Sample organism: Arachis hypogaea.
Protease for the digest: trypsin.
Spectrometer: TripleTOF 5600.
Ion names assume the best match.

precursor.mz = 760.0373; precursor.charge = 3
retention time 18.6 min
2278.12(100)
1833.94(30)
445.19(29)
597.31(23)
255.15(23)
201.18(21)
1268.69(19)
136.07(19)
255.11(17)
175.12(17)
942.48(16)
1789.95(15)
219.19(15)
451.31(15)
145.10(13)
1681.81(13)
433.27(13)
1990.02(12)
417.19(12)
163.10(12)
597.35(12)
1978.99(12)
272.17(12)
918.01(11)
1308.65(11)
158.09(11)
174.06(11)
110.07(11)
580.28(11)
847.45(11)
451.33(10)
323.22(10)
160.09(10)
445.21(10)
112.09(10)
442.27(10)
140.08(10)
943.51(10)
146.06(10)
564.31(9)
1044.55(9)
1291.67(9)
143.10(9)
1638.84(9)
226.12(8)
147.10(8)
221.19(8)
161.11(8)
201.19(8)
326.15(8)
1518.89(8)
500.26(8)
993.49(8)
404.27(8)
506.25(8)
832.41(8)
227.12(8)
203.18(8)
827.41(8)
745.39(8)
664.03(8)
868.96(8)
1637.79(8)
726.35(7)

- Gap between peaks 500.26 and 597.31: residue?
  Gap of 97.05 observed, consistent with residue mass 97.05 for proline (P).

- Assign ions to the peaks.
  175.12 = y1 +R, 272.17 = y2 +P, 500.26 = y4 +PM, 597.31 = y5 +P, 942.48 = y8 +PFT, 868.96 = y15++, 1833.94 = y16 +P, 1990.02 = y17 +R, 174.06 = b1 +(+42.01)-M, 445.19 = b3 +DR, 1681.81 = b14, 158.09 = y1-NH3, 255.15 = y2-NH3, 580.28 = y5-NH3, 832.41 = b14-H2O++, 146.06 = a1, 417.19 = a3, 2278.12 = precursor, 326.15 = int PPM, 112.09 = imm(R-NH3)

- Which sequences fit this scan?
    (+42.01)-MDRPPSQRPQTPFTPPMPR (99%)